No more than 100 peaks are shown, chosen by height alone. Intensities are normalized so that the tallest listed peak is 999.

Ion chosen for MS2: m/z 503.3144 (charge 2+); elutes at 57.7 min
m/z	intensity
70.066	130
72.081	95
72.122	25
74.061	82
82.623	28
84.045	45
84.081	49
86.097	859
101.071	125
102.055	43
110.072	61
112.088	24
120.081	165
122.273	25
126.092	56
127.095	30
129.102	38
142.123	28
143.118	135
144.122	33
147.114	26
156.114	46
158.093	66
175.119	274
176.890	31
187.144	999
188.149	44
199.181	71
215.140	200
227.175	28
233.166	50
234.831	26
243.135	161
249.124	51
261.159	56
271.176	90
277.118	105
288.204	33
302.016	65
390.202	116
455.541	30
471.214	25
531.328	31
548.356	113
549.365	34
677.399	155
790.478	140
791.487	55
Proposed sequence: TLIEFLLR selected as M+1, probability 0.85
Mods: none; Explained intensity: 78%; Bond coverage: 5 of 7; Observed mass: 1004.614 Da (M+1 peak); Order not fixed by the main ion series: T1-L2, F5-L6
Annotated peaks:
175.119,y(1)
288.204,y(2)
548.356,y(4)
677.399,y(5)
790.478,y(6)
215.140,b(2)
158.093,y(1)-NH3
271.176,y(2)-NH3
531.328,y(4)-NH3
74.061,a(1)
187.144,a(2)
199.181,int. LI-CO
227.175,int. LI
233.166,int. FL-CO
243.135,int. IE
249.124,int. EF-CO
261.159,int. FL
277.118,int. EF
390.202,int. IEF
84.045,Imm-E-H2O
86.097,Imm-L/I
102.055,Imm-E
112.088,Imm-R-NH3
120.081,Imm-F
188.149,a(2) M+1
791.487,y(6) M+1

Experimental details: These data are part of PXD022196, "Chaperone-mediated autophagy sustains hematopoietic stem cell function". Organism of origin: Mus musculus. The sample: material: LSK cells (Lin- Sca-1+ c-Kit+ hematopoietic stem and progenitor cells); method: GeLC-MS/MS, Q Exactive HF, positive ion mode; fraction: gel band 04. The proteins underwent trypsin digestion.